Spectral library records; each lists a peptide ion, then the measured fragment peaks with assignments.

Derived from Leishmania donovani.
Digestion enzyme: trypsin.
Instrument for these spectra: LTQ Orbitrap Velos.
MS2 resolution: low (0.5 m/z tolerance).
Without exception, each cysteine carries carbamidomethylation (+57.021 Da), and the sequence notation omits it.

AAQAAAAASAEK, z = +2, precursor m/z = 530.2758
149.95 21
175.01 29
226.10 15
231.34 30
239.98 28
246.11 9
246.95 9
258.12 8 y2-H2O+
271.20 61 b3+
272.01 26
279.06 21
283.17 30
284.98 9
298.11 14
303.03 10
311.21 19
326.35 8
339.10 19
347.18 47 y3+
353.09 30
355.18 26
384.57 18
410.29 13
413.14 63 b5+
434.14 100 y4+
440.10 14
448.22 10
459.23 11 y10++
463.99 11
466.29 11 b6-H2O+
476.79 22
484.31 41 b6+
485.02 10
486.17 31
494.02 24
505.27 39 y5+
512.68 27
534.12 13
538.23 9 b7-NH3+
561.25 39
564.20 19
576.16 10 y6+
590.23 15
619.30 37
626.22 27 b8+
632.32 27
647.33 90 y7+
690.35 35
692.40 18
718.43 47 y8+
750.37 10
760.14 12
767.11 34
776.27 21
789.46 54 y9+
807.45 14
831.36 26
839.45 22
884.39 11
913.31 21 b11+
921.36 29
992.41 16
999.78 27
1039.92 29
How sure: very high

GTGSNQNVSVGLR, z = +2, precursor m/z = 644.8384
226.11 5
253.15 4
257.08 4
272.17 4
293.17 3
310.17 4
325.09 4
328.21 5 y3-NH3+
345.26 46 y3+
357.13 4
372.14 3
381.16 9
383.41 4
416.29 6
444.39 26 y4+
482.23 7
493.20 6
501.30 4
510.22 8
513.33 3 y5-H2O+
527.25 5 b6-H2O+
528.24 10 b6-NH3+
531.26 100 y5+
570.51 5
571.30 4
577.21 5
581.00 4
590.24 4
600.34 5
606.33 5
608.21 4
609.20 7
613.39 6 y6-NH3+
616.42 3
618.92 3
662.24 4
670.57 4
695.28 4
706.31 4
713.38 4
723.08 9
724.29 9
740.36 8 b8-H2O+
741.37 24 b8-NH3+
744.46 37 y7+
758.41 6 b8+
769.33 4
777.41 5
785.28 4
811.39 4
855.45 3
872.47 14 y8+
878.43 11
891.45 5
909.55 5
926.40 12 b10-H2O+
944.50 5 b10+
969.44 4
986.58 11 y9+
987.40 6 y9+ isotope
1007.54 5
1073.53 5 y10+
1097.65 4 b12-NH3+
1114.59 3 b12+
How sure: very high

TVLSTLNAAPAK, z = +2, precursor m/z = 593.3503
173.07 23 a2+
175.09 6
200.97 45 b2+
207.99 6
218.12 7 y2+
225.12 10
242.17 29
244.09 6
251.18 5
255.13 17
282.13 8
294.07 26
297.20 7
300.17 20
314.18 14 b3+
315.13 100 y3+
349.14 9
371.10 6
383.24 8 b4-H2O+
386.26 38 y4+
393.27 10 y8++
401.42 7
407.17 5
419.36 8
433.25 5
457.13 6 y5+
464.38 5
466.26 11
467.45 6
475.28 8
484.25 5 b5-H2O+
493.46 7 y10++
518.13 6
535.22 8
539.32 7
548.23 6
557.29 13
560.80 6
571.30 6 y6+
574.93 5
597.29 7 b6-H2O+
684.42 25 y7+
706.05 7
753.45 7
764.43 9
772.30 7
782.36 13 b8-H2O+
785.42 25 y8+
795.38 6
800.40 22 b8+
835.48 6
836.45 27
853.49 50 b9-H2O+
871.46 23 b9+
872.38 77 y9+
925.43 5
943.63 81
949.63 14
958.41 11
967.55 9 y10-H2O+
970.16 11
985.57 66 y10+
986.45 11 y10+ isotope
1054.61 6
How sure: very high

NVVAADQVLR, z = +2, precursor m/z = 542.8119
169.08 10
175.09 25 y1+
186.08 54 a2+
189.06 10
207.06 9
214.04 58 b2+
233.23 11
282.14 8
284.14 8
285.18 10 a3+
287.05 8
288.12 27 y2+
294.21 10
313.17 53 b3+
325.12 10
337.09 16
358.20 9
367.08 12
382.11 18
384.00 16
395.20 20
396.27 24
401.20 11
406.21 30
407.25 29
411.20 17
413.26 11
414.27 10
415.26 9
416.19 33
425.12 11
436.31 11 y8++
443.21 24
454.45 9
455.22 22 b5+
467.78 8
471.20 18
482.02 15
488.28 11
497.19 21
505.18 12
506.20 14
507.40 12
515.41 17 y4+
615.78 10
630.32 15 y5+
641.39 29
653.40 15
659.26 24
698.40 11 b7+
701.40 34 y6+
715.40 10
725.43 10
729.38 28
754.39 29 y7-H2O+
765.11 13
772.47 99 y7+
783.50 9
797.41 15 b8+
829.46 13
867.31 25
871.45 100 y8+
897.46 16
910.57 18 b9+
How sure: very high

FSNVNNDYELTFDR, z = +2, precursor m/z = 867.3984
300.10 6
349.16 9 b3+
389.17 6
416.29 6
437.27 15 y3+
448.23 10 b4+
507.33 6
538.32 73 y4+
540.31 6
593.25 7
603.22 12
608.38 6
619.31 8
636.30 6
640.29 9
644.27 6
651.28 27 y5+
668.33 8
674.78 8
693.38 7 y11++
712.43 7
727.42 7
748.21 11
758.41 7
760.77 7
762.47 12 y6-H2O+
777.40 6
780.41 43 y6+
803.41 13
814.47 19
820.82 6
826.33 14
872.51 11
901.56 6
907.57 10
912.12 7
919.27 8
938.48 6
943.51 29 y7+
953.66 11
968.55 8
1004.14 16
1014.52 7
1022.58 10
1058.52 29 y8+
1066.49 24 b9-NH3+
1099.53 6
1144.65 6
1159.57 7
1168.51 7 a10+
1172.57 39 y9+
1175.67 6
1185.44 6
1262.51 7
1269.61 17 y10-NH3+ or a11+
1270.85 6
1276.83 6
1286.65 100 y10+
1297.68 13 b11+
1383.55 6
1385.69 10 y11+
1499.87 11 y12+
1517.93 5
1597.58 8
How sure: very high

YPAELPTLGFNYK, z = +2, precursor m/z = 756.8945
233.18 3 a2+
261.02 5 b2+
298.13 10
310.20 1 y2+
314.16 1 b3-H2O+
327.12 1
332.01 2 b3+
347.18 1
361.22 1
379.22 1
398.13 1
411.23 11
416.16 2
424.25 4 y3+
432.33 1
433.08 3
443.20 5 b4-H2O+
460.40 2
461.21 12 b4+
485.18 1
528.36 2
529.32 4
546.33 12 a5+
556.24 4 b5-H2O+
571.29 2 y4+
574.28 11 b5+
591.38 2 y10++
595.28 1
611.39 1
623.24 3
625.31 1
628.36 10 y5+
633.41 2
662.32 6
675.58 1
761.43 3
792.29 2
796.39 3
807.12 2
832.44 4
842.44 3 y7+
850.32 3
866.64 2
880.46 2
885.50 2 b8+
889.46 8
921.47 7 y8-H2O+
924.38 3 b9-H2O+
939.46 100 y8+
942.51 1 b9+
944.12 1
1034.56 3 y9-H2O+
1052.46 29 y9+
1089.47 2 b10+
1109.48 4
1152.71 2
1164.61 2 y10-NH3+
1166.52 3
1181.59 8 y10+
1196.64 4
1203.42 1
1252.72 11 y11+
1264.70 1
1365.80 3
How sure: very high